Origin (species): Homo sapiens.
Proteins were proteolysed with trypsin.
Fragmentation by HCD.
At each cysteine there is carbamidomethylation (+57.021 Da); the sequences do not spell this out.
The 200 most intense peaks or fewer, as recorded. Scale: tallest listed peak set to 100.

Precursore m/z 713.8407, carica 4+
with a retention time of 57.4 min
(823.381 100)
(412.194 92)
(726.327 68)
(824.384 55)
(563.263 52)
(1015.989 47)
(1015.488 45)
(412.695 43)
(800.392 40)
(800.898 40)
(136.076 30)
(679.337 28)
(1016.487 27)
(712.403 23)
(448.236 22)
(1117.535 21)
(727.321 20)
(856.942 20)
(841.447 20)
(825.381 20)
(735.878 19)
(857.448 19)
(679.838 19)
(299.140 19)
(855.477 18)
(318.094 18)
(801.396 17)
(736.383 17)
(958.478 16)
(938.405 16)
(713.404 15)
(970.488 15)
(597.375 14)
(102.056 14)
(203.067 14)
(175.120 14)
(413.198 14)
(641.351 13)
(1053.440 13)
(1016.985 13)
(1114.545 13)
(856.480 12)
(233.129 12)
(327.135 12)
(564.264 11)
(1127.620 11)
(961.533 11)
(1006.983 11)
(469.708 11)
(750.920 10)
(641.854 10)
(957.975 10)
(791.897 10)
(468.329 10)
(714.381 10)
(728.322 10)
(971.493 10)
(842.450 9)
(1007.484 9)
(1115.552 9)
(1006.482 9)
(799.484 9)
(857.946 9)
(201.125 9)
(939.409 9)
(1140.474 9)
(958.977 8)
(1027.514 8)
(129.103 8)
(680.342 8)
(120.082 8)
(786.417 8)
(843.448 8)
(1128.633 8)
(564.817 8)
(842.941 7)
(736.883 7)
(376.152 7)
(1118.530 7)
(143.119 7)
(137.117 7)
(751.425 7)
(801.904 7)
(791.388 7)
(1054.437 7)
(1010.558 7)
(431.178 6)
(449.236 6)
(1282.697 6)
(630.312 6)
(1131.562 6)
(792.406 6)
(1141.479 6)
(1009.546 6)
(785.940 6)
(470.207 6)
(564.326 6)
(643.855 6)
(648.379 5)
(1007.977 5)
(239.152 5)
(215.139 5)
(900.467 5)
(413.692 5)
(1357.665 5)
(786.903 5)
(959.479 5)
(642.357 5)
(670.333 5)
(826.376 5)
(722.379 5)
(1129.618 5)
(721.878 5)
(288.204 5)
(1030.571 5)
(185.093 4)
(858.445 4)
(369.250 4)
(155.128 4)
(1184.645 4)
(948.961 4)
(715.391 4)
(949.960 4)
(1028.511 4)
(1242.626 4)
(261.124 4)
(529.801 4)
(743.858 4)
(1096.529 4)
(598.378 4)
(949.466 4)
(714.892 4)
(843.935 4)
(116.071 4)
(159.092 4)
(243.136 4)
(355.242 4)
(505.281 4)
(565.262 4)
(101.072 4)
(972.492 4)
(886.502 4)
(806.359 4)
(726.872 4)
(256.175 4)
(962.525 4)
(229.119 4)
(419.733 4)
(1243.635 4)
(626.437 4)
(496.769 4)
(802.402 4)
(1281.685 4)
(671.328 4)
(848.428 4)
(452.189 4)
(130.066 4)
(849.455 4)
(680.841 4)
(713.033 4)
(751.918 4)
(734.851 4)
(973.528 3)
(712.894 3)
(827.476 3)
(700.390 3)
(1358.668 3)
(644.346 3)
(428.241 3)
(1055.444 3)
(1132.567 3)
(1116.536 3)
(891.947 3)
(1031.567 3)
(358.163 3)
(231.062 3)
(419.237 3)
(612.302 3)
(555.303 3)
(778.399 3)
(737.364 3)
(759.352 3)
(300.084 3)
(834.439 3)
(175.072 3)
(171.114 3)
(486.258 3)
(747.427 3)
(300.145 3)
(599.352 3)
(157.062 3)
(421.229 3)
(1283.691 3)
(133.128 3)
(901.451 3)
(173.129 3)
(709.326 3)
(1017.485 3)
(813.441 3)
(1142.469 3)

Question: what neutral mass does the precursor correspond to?
Applying (m/z − 1.00728) × 4 yields 2851.334 Da.

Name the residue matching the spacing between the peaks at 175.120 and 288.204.
With a residue mass of 113.084, leucine or isoleucine (L/I) matches the gap of 113.084.

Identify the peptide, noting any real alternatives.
{"VRVLEDEEGSKDIELSDDPYDCIR": "99%"}

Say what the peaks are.
y1 +R = 175.120 | y2 +I = 288.204 | y3 +C = 448.236 | y4 +D = 563.263 | y5 +Y = 726.327 | y6 +P = 823.381 | y6 2+ = 412.194 | y7 +D = 938.405 | y7 2+ = 469.708 | y8 +D = 1053.440 | y9 +S = 1140.474 | b2 +VR = 256.175 | b3 +V = 355.242 | b4 +L = 468.329 | b5 +E = 597.375 | b7 +DE = 841.447 | b7 2+ = 421.229 | b8 +E = 970.488 | b9 +G = 1027.514 | b10 +S = 1114.545 | b11 +K = 1242.626 | b12 +D = 1357.665 | b12 2+ = 679.337 | b13 2+ +I = 735.878 | b14 2+ +E = 800.392 | b15 2+ +L = 856.942 | b16 2+ +S = 900.467 | b17 2+ +D = 957.975 | b18 2+ +D = 1015.488 | y6-NH3 = 806.359 | b2-NH3 = 239.152 | b10-H2O = 1096.529 | b12-H2O 2+ = 670.333 | b13-H2O 2+ = 726.872 | b14-H2O 2+ = 791.388 | b15-NH3 2+ = 848.428 | b16-NH3 2+ = 891.947 | b17-H2O 2+ = 948.961 | b18-H2O 2+ = 1006.482 | LS-CO internal = 173.129 | SD-CO internal = 175.072 | LS internal = 201.125 | SD internal = 203.067 | LE-CO internal = 215.139 | DI internal = 229.119 | DD internal = 231.062 | PY-CO internal = 233.129 | LE internal = 243.136 | PY internal = 261.124 | SDD-H2O internal = 300.084 | SDD internal = 318.094 | LED internal = 358.163 | DPY internal = 376.152 | LSDD internal = 431.178 | KDIE internal = 486.258 | E immonium = 102.056 | Y immonium = 136.076 | y6 2+ isotope = 412.695 | y6 2+ 2nd isotope = 413.198 | y3 isotope = 449.236 | y7 2+ isotope = 470.207 | y4 isotope = 564.264 | b5 isotope = 598.378 | b12 2+ isotope = 679.838 | b12 2+ 2nd isotope = 680.342 | b12 2+ 3rd isotope = 680.841 | b13 2+ isotope = 736.383 | b13 2+ 2nd isotope = 736.883 | b14-H2O 2+ isotope = 791.897 | b14 2+ isotope = 800.898 | b14 2+ 2nd isotope = 801.396 | b14 2+ 3rd isotope = 801.904 | y6 isotope = 824.384 | y6 2nd isotope = 825.381 | b7 isotope = 842.450 | b7 2nd isotope = 843.448 | b15 2+ isotope = 857.448 | b15 2+ 2nd isotope = 857.946 | b15 2+ 3rd isotope = 858.445 | y7 isotope = 939.409 | b17-H2O 2+ isotope = 949.466 | b17-H2O 2+ 2nd isotope = 949.960 | b17 2+ isotope = 958.478 | b17 2+ 2nd isotope = 958.977 | b17 2+ 3rd isotope = 959.479 | b8 isotope = 971.493 | b8 2nd isotope = 972.492 | b18-H2O 2+ isotope = 1006.983 | b18-H2O 2+ 2nd isotope = 1007.484 | b18 2+ isotope = 1015.989 | b18 2+ 2nd isotope = 1016.487 | b18 2+ 3rd isotope = 1016.985 | b9 isotope = 1028.511 | y8 isotope = 1054.437 | y8 2nd isotope = 1055.444 | b10 isotope = 1115.552 | y9 isotope = 1141.479 | b11 isotope = 1243.635 | b12 isotope = 1358.668

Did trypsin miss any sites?
missed=2; after R2 and K11.

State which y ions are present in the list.
y1, y2, y3, y4, y5, y6, y7, y8 and y9.

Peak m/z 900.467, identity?
m/z 900.467 is due to b16 2+, that is, the first 16 residues (VRVLEDEEGSKDIELS), charge 2+.

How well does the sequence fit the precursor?
Calculation gives m/z 713.8368, hence an error of +5.4 ppm.